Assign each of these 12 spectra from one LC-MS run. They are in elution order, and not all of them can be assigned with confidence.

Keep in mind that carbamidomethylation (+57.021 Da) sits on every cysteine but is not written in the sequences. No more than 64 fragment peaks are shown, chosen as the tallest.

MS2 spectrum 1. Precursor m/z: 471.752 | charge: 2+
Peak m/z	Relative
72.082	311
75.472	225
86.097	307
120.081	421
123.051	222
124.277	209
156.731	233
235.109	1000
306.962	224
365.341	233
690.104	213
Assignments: b2 235.11; immonium F 120.08; immonium L/I 86.10
Putative peptide: SFLDGIYK [tentative]
Observed mass: 941.489 Da

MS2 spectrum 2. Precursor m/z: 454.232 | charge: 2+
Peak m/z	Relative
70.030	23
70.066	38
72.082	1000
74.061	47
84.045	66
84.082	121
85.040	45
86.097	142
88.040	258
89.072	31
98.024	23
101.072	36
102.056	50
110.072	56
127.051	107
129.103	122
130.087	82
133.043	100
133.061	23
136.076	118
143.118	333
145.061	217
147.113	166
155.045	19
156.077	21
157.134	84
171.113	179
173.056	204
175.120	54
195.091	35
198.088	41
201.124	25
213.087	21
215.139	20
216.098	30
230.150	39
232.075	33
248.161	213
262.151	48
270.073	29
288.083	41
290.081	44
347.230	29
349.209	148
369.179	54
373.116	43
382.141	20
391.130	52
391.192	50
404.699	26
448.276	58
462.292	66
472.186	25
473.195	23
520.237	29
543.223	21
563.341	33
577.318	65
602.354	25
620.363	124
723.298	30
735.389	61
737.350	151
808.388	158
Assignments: immonium V 72.08; a2 143.12; y2 248.16; b2 171.11; y1 147.11; y7 808.39; y6 737.35; y1-H2O 129.10; immonium K-NH3 84.08; immonium C(cam) 133.04; y1-NH3 130.09; immonium E-H2O 84.05; y5 577.32; y4 448.28; y6++ 369.18; internal CET 391.13; immonium E 102.06; immonium T 74.06; internal CE 290.08; internal CET-H2O 373.12; y2-H2O 230.15; internal AC 232.08; y3 347.23; y7++ 404.70; internal TV 201.12; b5-H2O 543.22
Putative peptide: VACETVTK [firm]
Intensity explained: 58%
Backbone bonds with an ion: 7 of 7
Observed mass: 906.449 Da
Probably co-isolated: DGDGTITTK, 2+, precursor 454.22. Ions: b2 173.06; b3 288.08; y3 349.21; y4 462.29; y5 563.34; y6 620.36; y7 735.39

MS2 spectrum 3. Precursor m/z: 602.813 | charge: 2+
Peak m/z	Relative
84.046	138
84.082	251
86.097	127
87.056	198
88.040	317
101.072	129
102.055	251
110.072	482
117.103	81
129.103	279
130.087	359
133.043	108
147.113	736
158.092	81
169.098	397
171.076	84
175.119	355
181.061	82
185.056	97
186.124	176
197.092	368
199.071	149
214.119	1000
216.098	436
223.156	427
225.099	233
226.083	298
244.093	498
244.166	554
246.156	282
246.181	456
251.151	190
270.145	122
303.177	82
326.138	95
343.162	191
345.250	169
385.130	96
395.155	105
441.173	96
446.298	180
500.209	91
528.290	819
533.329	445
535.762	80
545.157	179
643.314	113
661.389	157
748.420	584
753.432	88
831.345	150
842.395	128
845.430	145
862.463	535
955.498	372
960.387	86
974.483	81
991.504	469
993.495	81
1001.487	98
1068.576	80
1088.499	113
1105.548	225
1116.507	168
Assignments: b2 214.12; y1 147.11; y7 748.42; y8 862.46; y9 991.50; y2 246.18; y5 533.33; b2-NH3 197.09; y1-NH3 130.09; y1-H2O 129.10; immonium K-NH3 84.08; immonium E 102.06; y10 1105.55; immonium N 87.06; b3 343.16; y4 446.30; a2 186.12; y3 345.25; y6 661.39; y8-NH3 845.43; immonium E-H2O 84.05; immonium Q 101.07; b3-NH3 326.14; y9-NH3 974.48
Putative peptide: VNENSQSTVVK [firm]
Intensity explained: 47%
Backbone bonds with an ion: 10 of 10
Observed mass: 1203.611 Da

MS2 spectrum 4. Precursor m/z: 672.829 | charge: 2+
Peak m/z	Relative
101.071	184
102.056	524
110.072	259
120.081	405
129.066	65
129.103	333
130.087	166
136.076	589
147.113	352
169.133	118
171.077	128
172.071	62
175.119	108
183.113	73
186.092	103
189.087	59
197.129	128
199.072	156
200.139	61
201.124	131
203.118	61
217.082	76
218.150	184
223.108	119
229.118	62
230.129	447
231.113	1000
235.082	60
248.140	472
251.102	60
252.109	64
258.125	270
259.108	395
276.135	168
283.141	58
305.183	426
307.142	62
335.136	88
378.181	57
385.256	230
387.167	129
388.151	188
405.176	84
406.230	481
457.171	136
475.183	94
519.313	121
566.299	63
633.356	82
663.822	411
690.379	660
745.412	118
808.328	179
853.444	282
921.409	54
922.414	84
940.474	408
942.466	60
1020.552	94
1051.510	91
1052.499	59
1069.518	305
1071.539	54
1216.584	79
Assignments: y7 690.38; immonium Y 136.08; immonium E 102.06; y4 406.23; a2 248.14; y3 305.18; precursor-H2O++ 663.82; y9 940.47; immonium F 120.08; b2-NH3 259.11; y1 147.11; y1-H2O 129.10; y10 1069.52; y8 853.44; b2-H2O 258.13; b3-NH3 388.15; a1 101.07; y2 218.15; b7-H2O 808.33; b2 276.14; y1-NH3 130.09; internal ES-H2O 199.07; y2-NH3 201.12; b3-H2O 387.17; internal TS-H2O 171.08; y5 519.31; internal SY-CO 223.11; b4-NH3 475.18; y10-H2O 1051.51; internal YGN 335.14; b3 405.18; y6 633.36; y11 1216.58; internal ES 217.08; internal GN 172.07; y2-H2O 200.14; internal SY 251.10; y10-NH3 1052.50; internal TS 189.09; b8-H2O 921.41
Putative peptide: QFESYGNITSAK [firm]
Intensity explained: 72%
Backbone bonds with an ion: 11 of 11
Observed mass: 1343.643 Da

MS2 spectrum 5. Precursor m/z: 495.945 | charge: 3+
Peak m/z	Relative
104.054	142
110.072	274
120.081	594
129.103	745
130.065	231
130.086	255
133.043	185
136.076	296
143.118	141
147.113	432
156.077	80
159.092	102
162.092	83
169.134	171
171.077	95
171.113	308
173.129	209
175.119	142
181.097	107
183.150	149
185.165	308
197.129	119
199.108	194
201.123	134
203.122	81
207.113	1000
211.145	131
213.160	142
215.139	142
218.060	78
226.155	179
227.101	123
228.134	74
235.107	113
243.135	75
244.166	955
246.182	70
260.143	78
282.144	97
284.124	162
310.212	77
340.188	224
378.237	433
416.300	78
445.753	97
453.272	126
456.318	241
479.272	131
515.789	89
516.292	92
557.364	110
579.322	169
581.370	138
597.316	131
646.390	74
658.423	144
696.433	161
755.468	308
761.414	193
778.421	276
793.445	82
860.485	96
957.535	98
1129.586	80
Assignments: y2 244.17; y1-H2O 129.10; y1 147.11; b2 171.11; y1-NH3 130.09; internal PEL 340.19; immonium C(cam) 133.04; y2-H2O 226.16; y6 696.43; immonium M 104.05; a2 143.12; y5-H2O 581.37; internal PELI 453.27
Putative peptide: LGCTVMKPELIPK [good]
Intensity explained: 32%
Backbone bonds with an ion: 4 of 12
Observed mass: 1484.813 Da

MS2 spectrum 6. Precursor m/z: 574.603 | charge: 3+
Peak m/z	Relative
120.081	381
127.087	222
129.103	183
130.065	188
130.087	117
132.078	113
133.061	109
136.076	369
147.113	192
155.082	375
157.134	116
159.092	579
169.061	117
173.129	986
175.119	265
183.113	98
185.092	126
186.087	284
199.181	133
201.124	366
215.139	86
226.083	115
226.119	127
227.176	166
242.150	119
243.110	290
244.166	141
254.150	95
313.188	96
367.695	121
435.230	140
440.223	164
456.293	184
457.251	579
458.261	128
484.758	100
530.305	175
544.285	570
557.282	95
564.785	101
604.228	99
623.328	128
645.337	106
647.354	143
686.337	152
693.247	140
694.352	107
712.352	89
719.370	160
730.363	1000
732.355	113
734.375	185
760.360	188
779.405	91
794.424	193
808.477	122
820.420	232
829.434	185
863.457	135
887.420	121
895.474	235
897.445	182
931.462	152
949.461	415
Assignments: y6 730.36; y4 457.25; immonium W 159.09; y5 544.29; immonium Y 136.08; b2 243.11; y1 175.12; y7 829.43; y4-NH3 440.22; b6 693.25; b2-NH3 226.08; y6-H2O 712.35
Putative peptide: NQYDGDVTVWSPQGR [firm]
Intensity explained: 32%
Backbone bonds with an ion: 7 of 14
Observed mass: 1720.787 Da

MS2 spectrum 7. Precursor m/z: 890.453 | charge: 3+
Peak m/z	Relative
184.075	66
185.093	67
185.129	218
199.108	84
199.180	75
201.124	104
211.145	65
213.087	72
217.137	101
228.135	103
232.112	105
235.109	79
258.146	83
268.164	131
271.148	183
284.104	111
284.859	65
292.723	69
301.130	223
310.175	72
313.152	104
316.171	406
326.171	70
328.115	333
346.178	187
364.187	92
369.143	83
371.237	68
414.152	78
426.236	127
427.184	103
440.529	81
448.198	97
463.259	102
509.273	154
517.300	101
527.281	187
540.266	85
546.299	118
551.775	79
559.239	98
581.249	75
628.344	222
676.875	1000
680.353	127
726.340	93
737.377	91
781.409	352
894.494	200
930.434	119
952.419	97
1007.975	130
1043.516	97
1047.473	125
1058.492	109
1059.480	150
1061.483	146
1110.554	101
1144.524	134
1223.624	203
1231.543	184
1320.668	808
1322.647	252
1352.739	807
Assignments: y11 1320.67; y6 781.41; internal PDD 328.12; y10 1223.62; y7 894.49; b3-H2O 346.18; internal PTNLT 527.28; internal PTNL 426.24; b2 201.12; internal PTN 313.15; internal VPDD 427.18; b4 463.26; y4 517.30; b3 364.19; internal PDDVL 540.27
Putative peptide: LSYVTPTNLTCVPDDVLTYEQIK [good]
Intensity explained: 30%
Backbone bonds with an ion: 8 of 22
Observed mass: 2668.337 Da

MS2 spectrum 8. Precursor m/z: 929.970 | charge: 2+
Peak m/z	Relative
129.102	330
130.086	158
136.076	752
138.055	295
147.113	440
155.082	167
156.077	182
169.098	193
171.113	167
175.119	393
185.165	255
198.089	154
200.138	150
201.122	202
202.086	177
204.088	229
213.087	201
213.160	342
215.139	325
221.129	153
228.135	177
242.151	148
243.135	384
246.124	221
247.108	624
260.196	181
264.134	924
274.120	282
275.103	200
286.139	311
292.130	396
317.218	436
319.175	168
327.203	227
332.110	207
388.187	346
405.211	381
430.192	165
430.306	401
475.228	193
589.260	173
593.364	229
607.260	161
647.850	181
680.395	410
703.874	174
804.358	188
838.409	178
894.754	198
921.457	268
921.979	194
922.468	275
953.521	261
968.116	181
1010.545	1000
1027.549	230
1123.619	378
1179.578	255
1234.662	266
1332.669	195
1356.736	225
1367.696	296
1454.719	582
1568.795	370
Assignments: y9 1010.55; a2 264.13; immonium Y 136.08; y13 1454.72; y1 147.11; y3 317.22; y6 680.40; y4 430.31; b2 292.13; internal EL 243.14; b3 405.21; y10 1123.62; b3-NH3 388.19; y1-H2O 129.10; internal EL-CO 215.14; y12 1367.70; b2-H2O 274.12; precursor-NH3++ 921.46; y11-H2O 1234.66; y8 953.52; y5 593.36; internal SDE 332.11; internal LS 201.12; b2-NH3 275.10; b4-NH3 475.23; y2 260.20; b5-H2O 589.26; internal LG 171.11; y1-NH3 130.09
Putative peptide: QYLSDELGCLSYLGLK [firm]
Intensity explained: 57%
Backbone bonds with an ion: 12 of 15
Observed mass: 1857.925 Da

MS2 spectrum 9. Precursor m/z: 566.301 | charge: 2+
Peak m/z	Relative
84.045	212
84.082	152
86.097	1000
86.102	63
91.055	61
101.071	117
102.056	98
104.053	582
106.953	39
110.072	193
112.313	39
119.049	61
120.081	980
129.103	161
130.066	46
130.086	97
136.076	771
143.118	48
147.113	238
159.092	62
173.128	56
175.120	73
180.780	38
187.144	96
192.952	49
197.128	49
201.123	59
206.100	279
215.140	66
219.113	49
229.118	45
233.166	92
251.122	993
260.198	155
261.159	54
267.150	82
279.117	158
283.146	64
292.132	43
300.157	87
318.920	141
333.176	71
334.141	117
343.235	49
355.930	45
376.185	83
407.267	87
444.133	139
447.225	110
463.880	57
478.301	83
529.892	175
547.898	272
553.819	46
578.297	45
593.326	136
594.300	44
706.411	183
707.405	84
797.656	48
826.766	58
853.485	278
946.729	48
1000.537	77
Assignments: immonium L/I 86.10; a2 251.12; immonium F 120.08; immonium M 104.05; y7 853.49; y1 147.11; y6 706.41; y1-H2O 129.10; b2 279.12; y2 260.20; immonium K-NH3 84.08; y5 593.33; internal DAF 334.14; internal FLDA 447.23; y1-NH3 130.09; internal FL-CO 233.17; internal LDA 300.16; y3 407.27; y4 478.30; internal FLD 376.19; y8 1000.54; internal LD-CO 201.12; internal FL 261.16; internal AF 219.11; internal LD 229.12
Putative peptide: MFFLDAFLK [firm]
Intensity explained: 60%
Backbone bonds with an ion: 8 of 8
Observed mass: 1130.587 Da

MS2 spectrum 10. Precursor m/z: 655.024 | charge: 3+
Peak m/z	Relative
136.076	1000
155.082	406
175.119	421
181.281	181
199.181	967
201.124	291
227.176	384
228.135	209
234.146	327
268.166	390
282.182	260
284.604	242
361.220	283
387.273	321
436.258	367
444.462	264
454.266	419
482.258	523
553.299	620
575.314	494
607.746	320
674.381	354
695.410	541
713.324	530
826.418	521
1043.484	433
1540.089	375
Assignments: a2 199.18; y5 553.30; y6 713.32; y4 482.26; y7 826.42; internal PGLSV 454.27; internal LPG 268.17; b2 227.18; y2 234.15
Putative peptide: LLPGLSVIQSELCAFTSK [good]
Intensity explained: 41%
Backbone bonds with an ion: 6 of 17
Observed mass: 1962.050 Da

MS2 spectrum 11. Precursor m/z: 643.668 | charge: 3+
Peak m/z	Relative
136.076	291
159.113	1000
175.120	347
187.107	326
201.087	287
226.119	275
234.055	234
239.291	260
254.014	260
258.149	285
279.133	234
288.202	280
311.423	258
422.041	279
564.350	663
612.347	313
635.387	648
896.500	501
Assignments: a2 159.11; y4 564.35; y5 635.39; y7 896.50; y1 175.12; b2 187.11; immonium Y 136.08; internal AE 201.09; y2 288.20
Putative peptide: SVAEVMSSLENFAYLLR [good]
Intensity explained: 64%
Backbone bonds with an ion: 6 of 16
Observed mass: 1927.982 Da

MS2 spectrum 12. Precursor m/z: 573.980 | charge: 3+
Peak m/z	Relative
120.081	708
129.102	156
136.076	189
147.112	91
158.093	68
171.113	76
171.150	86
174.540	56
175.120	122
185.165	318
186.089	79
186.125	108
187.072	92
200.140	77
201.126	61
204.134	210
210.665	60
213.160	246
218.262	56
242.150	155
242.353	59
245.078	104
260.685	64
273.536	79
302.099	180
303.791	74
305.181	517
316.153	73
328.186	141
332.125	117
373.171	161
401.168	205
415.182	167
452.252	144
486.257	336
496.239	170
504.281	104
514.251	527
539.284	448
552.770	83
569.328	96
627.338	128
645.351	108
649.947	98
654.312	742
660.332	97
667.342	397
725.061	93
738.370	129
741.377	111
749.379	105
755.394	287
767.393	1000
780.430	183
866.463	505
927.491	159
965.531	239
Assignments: y7 767.39; y6 654.31; immonium F 120.08; b5 514.25; y3 305.18; y8 866.46; y5 539.28; a5 486.26; internal VL-CO 185.17; b7 755.39; internal VL 213.16; y9 965.53; y2 204.13; internal GEDV 401.17; internal GED 302.10; b5-H2O 496.24; b4 415.18; y1-H2O 129.10; internal LQ 242.15; y4 452.25; internal DVL 328.19; b7-NH3 738.37; b6 627.34; y2-H2O 186.13; y7-H2O 749.38; internal ED 245.08; internal GE 187.07; y1 147.11; b2 171.11; internal IDS 316.15
Putative peptide: IGEDVLQVVIDSFTGK [firm]
Intensity explained: 74%
Backbone bonds with an ion: 13 of 15
Observed mass: 1718.918 Da

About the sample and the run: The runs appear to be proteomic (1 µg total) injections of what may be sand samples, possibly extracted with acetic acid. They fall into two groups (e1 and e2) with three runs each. The digestion used trypsin. Dissociation method: HCD.